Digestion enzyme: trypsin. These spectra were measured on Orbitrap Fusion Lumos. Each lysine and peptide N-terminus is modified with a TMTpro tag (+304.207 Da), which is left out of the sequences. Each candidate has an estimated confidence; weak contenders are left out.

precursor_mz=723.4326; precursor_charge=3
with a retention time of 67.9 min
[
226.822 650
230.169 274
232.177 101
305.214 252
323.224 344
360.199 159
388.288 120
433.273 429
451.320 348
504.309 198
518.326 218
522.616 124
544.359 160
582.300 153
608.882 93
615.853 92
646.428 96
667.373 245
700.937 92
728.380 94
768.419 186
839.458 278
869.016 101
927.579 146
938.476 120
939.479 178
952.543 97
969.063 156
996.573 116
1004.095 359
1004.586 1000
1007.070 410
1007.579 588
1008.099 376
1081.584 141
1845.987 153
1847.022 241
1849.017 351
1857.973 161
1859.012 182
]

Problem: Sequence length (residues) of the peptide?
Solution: 11 residues in total.

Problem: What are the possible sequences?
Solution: QAYTALEGFKK
Posterior probability: 0.99

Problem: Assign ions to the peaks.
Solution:
305.214,intact tag
433.273,b1
451.320,y1
504.309,b2
544.359,y4^2
608.882,y5^2
667.373,b3
700.937,y7^2
768.419,b4
839.458,b5
952.543,b6
1081.584,b7

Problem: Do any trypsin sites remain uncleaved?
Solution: Count: 1. Location: after K10.

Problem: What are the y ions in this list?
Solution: y1, y4, y5 and y7.